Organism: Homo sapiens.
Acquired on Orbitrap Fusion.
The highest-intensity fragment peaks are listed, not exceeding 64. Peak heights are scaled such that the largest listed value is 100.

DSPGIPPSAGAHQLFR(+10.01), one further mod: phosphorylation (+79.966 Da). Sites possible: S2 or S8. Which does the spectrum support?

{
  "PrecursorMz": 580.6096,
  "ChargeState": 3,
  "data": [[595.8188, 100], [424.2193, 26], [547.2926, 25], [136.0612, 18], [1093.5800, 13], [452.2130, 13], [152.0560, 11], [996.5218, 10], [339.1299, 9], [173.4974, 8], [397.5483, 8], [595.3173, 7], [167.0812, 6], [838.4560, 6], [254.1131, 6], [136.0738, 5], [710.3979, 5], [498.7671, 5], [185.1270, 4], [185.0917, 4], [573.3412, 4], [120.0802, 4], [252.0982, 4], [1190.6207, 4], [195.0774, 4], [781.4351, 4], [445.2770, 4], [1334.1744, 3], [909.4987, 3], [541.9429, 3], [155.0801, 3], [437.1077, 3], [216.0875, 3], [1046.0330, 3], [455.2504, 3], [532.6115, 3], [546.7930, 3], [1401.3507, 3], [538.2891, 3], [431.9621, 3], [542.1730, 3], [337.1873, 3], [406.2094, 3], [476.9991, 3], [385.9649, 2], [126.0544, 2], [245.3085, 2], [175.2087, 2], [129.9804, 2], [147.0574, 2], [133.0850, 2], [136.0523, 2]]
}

The site of modification is S2; the peptide is DS(+79.97)PGIPPSAGAHQLFR(+10.01). There is a fit between y10²⁺ at 547.2926, y11²⁺ at 595.8188 and y10 at 1093.5800 and S2, and none between y10²⁺ at 547.2926, y11²⁺ at 595.8188 and y10 at 1093.5800 and S8.

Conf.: 99%
Annotated peaks: {"Imm-F": 120.0802, "internal PG": 155.0801, "internal PS-H2O": 167.0812, "internal PS": 185.0917, "y1": 185.1270, "b4-H3PO4": 339.1299, "b4": 437.1077, "y3": 445.2770, "b5-H3PO4": 452.2130, "y8²⁺": 455.2504, "y9²⁺": 498.7671, "y10-H2O²⁺": 538.2891, "y10²⁺": 547.2926, "y4": 573.3412, "y11²⁺": 595.8188, "y5": 710.3979, "y6": 781.4351, "y7": 838.4560, "y8": 909.4987, "y9": 996.5218, "y10": 1093.5800, "y11": 1190.6207}